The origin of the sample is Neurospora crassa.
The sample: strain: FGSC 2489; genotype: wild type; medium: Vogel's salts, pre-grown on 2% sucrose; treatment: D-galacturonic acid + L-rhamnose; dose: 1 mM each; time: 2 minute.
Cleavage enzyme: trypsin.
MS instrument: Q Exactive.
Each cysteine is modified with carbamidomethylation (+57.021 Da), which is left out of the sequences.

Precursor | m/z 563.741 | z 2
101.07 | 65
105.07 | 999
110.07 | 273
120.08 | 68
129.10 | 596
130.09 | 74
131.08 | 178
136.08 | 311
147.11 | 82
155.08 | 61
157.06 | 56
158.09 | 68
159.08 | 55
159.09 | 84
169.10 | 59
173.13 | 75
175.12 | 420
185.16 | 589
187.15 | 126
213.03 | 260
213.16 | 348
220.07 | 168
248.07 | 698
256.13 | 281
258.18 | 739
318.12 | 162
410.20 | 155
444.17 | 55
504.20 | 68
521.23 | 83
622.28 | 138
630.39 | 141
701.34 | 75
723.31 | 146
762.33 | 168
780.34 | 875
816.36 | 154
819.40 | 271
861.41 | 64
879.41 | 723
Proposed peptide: SCVGTTWCR
Assignment confidence: almost certain, 99%
Elemental formula: C45H71N15O15S2
Calculated monoisotopic mass: 1125.4695 Da
From protein: Nitrite reductase [NAD(P)H] (nit-6, P38681)
Position in protein: 716-724
Organism: Neurospora crassa
Neutral mass: 1125.467 Da
Order taken from the database: S1-C2, G4-T5, W7-C8
Marked peaks: 158.09 (y1-NH3), 159.09 (imm. W), 175.12 (y1), 220.07 (a2), 248.07 (b2), 318.12 (y2-NH3), 504.20 (y3-NH3), 521.23 (y3), 622.28 (y4), 762.33 (y6-H2O), 780.34 (y6), 861.41 (y7-H2O), 879.41 (y7)